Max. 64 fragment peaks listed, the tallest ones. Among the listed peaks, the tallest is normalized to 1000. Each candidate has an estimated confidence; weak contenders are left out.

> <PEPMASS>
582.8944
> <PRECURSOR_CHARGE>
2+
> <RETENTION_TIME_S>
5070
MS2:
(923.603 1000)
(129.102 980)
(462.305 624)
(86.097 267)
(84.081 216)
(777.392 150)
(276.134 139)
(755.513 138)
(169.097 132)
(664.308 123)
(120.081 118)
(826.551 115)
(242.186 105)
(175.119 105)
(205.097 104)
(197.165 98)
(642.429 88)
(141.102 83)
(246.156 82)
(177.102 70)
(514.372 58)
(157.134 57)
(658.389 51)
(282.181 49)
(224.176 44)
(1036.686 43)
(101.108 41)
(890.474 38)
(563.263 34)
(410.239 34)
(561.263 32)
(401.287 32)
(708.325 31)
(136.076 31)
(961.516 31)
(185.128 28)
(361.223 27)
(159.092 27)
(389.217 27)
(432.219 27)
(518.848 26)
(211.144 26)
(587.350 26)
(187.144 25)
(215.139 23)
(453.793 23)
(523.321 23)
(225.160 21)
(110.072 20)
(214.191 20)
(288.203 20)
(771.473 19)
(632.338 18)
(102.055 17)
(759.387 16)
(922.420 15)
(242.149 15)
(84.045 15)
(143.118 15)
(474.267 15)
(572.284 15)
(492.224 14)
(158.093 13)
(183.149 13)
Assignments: 84.05 is imm Q-NH3, 84.08 is imm K-NH3, 86.10 is imm L/I, 101.11 is a1, 141.10 is int(PA-CO), 157.13 is int(AL-CO), 158.09 is y1-NH3, 169.10 is int(PA), 175.12 is y1, 183.15 is int(IP-CO), 185.13 is int(AL), 211.14 is int(IP), 214.19 is a2, 224.18 is b2-H2O, 225.16 is b2-NH3, 242.15 is int(LQ), 242.19 is b2, 282.18 is int(IPA), 288.20 is y2, 401.29 is y3, 410.24 is int(PALQ), 453.79 is y8-NH3²⁺, 462.31 is y8²⁺, 514.37 is y4, 518.85 is y9²⁺, 523.32 is int(PALQL), 642.43 is y5, 755.51 is y6, 826.55 is y7, 923.60 is y8, 1036.69 is y9
Likeliest peptide: KIPALQLILR
Probability: 0.99
Mods: none; Calculated mass: 1163.7754 Da; Backbone bonds with an ion: 9 of 9; Neutral mass: 1163.774 Da; Order not fixed by the main ion series: none

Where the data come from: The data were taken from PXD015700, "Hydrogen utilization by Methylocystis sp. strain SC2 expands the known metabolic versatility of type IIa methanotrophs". Taxon: Methylocystis hydrogenophila. Experimental condition: strain: SC2; material: cells. Protein digestion was performed with trypsin. The mass spectrometer used for acquisition was Q Exactive.